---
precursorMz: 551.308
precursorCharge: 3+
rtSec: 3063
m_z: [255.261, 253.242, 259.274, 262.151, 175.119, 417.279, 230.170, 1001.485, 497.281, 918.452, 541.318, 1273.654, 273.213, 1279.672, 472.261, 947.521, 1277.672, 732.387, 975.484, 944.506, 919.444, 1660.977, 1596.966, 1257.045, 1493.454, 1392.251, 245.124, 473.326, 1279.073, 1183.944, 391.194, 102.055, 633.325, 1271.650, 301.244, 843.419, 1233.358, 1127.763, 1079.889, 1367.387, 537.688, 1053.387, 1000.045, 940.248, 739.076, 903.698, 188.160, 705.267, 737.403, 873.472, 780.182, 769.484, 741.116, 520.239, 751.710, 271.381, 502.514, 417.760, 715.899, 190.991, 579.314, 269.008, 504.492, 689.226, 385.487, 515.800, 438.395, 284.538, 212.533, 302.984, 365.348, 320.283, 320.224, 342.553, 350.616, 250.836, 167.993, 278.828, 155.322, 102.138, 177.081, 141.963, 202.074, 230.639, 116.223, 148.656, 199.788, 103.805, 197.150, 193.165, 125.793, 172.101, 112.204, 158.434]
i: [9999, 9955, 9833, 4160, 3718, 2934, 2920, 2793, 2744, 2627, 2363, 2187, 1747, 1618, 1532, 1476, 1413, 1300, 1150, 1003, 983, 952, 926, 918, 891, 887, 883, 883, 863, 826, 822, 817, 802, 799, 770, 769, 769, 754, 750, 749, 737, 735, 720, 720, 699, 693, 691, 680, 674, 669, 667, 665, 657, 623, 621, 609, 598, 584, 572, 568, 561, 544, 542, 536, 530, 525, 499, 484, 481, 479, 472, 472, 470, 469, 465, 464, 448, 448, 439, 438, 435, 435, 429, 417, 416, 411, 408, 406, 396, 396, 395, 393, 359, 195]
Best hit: [TMT6plex]-K[TMT6plex]M[Oxidation]GEVIEESR
Certainty: probable
Other contenders: n/a
Chemical formula: C64[13C]8H124N16[15N]2O23S | Calculated mass: 1650.9017 Da | Matched intensity: 20% | Bonds covered: 7 of 9 | Species: Mytilus galloprovincialis | Observed mass: 1650.902 Da | Order taken from the database: K1-M2, G3-E4
Peak annotations: 262.151 [y2] | 175.119 [y1] | 230.170 [tag ion] | 1001.485 [y9-CH4SO] | 918.452 [y8] | 732.387 [y6] | 245.124 [y2-NH3] | 391.194 [y3] | 102.055 [immonium E] | 633.325 [y5] | 843.419 [y7-H2O] | 520.239 [y4]

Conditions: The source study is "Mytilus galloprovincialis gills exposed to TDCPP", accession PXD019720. The sample analysed here came from Mytilus galloprovincialis. Sample details: run type: fraction series; material: gills; mixed conditions: control, solvent control (acetone) and TDCPP 10 µg/L at 7 and 28 days; extract: high pH reversed-phase peptide fraction; fraction: fraction 4. Digested with trypsin. The instrument was LTQ Orbitrap Elite.